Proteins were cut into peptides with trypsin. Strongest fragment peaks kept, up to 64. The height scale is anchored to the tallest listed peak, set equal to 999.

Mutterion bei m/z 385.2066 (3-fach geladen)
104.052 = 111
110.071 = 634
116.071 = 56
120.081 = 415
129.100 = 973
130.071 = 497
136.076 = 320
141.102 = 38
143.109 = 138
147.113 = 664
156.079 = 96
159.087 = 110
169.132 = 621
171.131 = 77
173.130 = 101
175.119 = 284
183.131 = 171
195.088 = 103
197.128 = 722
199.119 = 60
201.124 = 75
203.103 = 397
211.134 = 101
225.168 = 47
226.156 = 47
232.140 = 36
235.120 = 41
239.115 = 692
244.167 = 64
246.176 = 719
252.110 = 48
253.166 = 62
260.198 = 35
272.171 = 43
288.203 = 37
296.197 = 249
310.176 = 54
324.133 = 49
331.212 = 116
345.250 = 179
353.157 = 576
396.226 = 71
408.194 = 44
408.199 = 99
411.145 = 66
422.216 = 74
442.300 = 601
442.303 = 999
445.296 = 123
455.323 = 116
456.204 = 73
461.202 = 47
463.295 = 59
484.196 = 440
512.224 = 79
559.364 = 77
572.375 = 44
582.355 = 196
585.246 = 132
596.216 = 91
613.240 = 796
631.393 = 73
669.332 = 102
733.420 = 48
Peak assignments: 104.052 imm M; 110.071 imm H; 147.113 y1; 173.130 y3++; 239.115 b2; 296.197 internal VPV; 345.250 y3; 353.157 b3; 442.303 y4; 456.204 a4; 484.196 b4; 585.246 a5; 596.216 b5-NH3; 613.240 b5
Likeliest peptide: THNMEVPVVK (confidence 99%)
Modified residues: none; Monoisotopic mass: 1152.5961 Da; Mass error: +1.6 ppm; Bonds covered: 7 of 9; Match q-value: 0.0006; Observed mass: 1152.598 Da; Order not fixed by the main ion series: T1-H2